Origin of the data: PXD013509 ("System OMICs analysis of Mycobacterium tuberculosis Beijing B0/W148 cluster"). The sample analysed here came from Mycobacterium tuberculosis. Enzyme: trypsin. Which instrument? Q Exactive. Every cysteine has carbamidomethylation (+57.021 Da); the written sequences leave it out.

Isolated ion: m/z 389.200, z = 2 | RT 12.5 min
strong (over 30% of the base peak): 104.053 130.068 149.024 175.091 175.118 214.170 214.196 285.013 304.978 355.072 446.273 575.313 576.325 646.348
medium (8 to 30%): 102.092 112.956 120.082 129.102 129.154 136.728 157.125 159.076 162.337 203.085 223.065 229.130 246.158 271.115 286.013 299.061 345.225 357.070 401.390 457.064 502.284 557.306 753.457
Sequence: MAETVAR (confidence 99%)
Modified residues: none | Calculated mass: 776.3851 Da | Source protein: GMP reductase (guaB1, P9WKI3) | Organism: Mycobacterium tuberculosis | Residues whose order the peaks leave open: none
Marked peaks:
- y1+, 175.118
- y2+, 246.158
- y3+, 345.225
- y4+, 446.273
- y5+, 575.313
- y6+, 646.348
- b2+, 203.085
- y2-NH3+, 229.130
- y5-H2O+, 557.306
- a2+, 175.091
- M immonium, 104.053